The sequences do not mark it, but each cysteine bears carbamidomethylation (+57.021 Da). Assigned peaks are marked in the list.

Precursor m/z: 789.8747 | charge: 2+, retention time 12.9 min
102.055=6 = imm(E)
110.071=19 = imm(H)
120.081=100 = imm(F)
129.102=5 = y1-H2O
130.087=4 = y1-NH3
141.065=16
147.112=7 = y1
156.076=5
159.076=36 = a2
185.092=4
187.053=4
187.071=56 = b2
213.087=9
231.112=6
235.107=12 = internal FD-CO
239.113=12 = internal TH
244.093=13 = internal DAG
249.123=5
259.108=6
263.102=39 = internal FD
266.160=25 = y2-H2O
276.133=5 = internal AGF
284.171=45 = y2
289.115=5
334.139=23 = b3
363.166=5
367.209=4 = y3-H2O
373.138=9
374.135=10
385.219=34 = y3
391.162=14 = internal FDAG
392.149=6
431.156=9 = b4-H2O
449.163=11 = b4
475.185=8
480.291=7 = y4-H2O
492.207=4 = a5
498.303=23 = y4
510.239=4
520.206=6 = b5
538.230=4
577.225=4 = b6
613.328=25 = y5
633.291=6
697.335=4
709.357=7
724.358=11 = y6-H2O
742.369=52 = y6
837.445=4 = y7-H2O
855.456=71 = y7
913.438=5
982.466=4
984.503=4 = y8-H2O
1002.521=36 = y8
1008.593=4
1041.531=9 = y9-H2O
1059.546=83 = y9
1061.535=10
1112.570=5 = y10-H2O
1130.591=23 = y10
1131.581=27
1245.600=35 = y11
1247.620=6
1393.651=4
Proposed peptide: GEFDAGFIEDLTHK
Conf.: 99%
Runners-up: none found
Modifications: none; Elemental formula: C71H103N17O24; Monoisotopic mass: 1577.7362 Da; Mass error: -0.8 ppm; Matched intensity: 83%; Bonds covered: 12 of 13; Measured neutral mass: 1577.735 Da; Order not shown by the fragments: G1-E2

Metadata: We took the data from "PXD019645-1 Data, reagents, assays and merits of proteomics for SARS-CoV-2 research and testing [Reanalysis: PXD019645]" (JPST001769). The proteins had been digested by trypsin. The mass spectrometer used for acquisition was Orbitrap Fusion Lumos.